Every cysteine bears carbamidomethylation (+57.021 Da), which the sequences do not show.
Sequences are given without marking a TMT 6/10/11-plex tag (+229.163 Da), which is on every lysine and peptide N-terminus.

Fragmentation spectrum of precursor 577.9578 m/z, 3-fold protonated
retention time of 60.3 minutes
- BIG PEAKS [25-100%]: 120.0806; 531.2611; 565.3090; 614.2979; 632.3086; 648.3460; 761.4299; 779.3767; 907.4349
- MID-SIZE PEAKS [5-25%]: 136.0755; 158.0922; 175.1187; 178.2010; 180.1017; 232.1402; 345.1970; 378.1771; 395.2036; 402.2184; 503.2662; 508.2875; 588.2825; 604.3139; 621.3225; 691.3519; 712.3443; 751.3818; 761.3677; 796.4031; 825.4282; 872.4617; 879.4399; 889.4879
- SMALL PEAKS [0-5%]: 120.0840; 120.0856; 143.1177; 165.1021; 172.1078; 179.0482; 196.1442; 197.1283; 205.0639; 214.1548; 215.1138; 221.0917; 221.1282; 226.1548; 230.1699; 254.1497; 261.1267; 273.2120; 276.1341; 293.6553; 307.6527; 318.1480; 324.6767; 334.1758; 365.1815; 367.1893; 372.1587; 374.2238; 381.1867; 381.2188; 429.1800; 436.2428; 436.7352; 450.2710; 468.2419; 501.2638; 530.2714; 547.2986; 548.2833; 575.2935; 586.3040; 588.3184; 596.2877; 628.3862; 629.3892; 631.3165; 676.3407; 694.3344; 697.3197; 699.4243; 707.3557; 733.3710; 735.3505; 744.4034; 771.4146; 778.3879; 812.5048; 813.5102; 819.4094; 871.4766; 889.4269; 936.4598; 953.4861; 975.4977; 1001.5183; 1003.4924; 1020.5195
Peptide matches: {"DGETFQLM[Oxidation]GLYGR": "99%"}
Modified residues: oxidation on M8 | Formula: C73[13C]4H119N18[15N]O24S | Monoisotopic mass: 1730.8501 Da | Intensity explained: 80% | Backbone bonds with an ion: 12 of 12 | Observed mass: 1730.852 Da | Residues the ladder does not order: none
Marked peaks: immonium F at 120.0806 | immonium Y at 136.0755 | y1-NH3 at 158.0922 | y1 at 175.1187 | int. M[Oxidation]G at 205.0639 | y2-NH3 at 215.1138 | int. YG at 221.0917 | tag ion at 230.1699 | y2 at 232.1402 | int. LM[Oxidation] at 261.1267 | int. FQ at 276.1341 | int. LM[Oxidation]G at 318.1480 | int. GLY at 334.1758 | b1 at 345.1970 | a2 at 374.2238 | y3-NH3 at 378.1771 | y3 at 395.2036 | b2 at 402.2184 | a3 at 503.2662 | y4 at 508.2875 | b3 at 531.2611 | y5-NH3 at 548.2833 | y5 at 565.3090 | a4 at 604.3139 | b4-H2O at 614.2979 | b4 at 632.3086 | y6-CH4SO at 648.3460 | y12 2+ at 694.3344 | y6 at 712.3443 | a5 at 751.3818 | b5-H2O at 761.3677 | y7-CH4SO at 761.4299 | b5 at 779.3767 | y7 at 825.4282 | a6 at 879.4399 | b6-H2O at 889.4269 | y8-CH4SO at 889.4879 | b6 at 907.4349 | y8-NH3 at 936.4598 | y8 at 953.4861 | b7-NH3 at 1003.4924 | b7 at 1020.5195

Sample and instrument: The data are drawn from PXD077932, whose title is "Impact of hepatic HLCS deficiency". Sample origin: Mus musculus. The enzyme used for digestion was trypsin. Instrument: Orbitrap Fusion Lumos; fragmentation: HCD.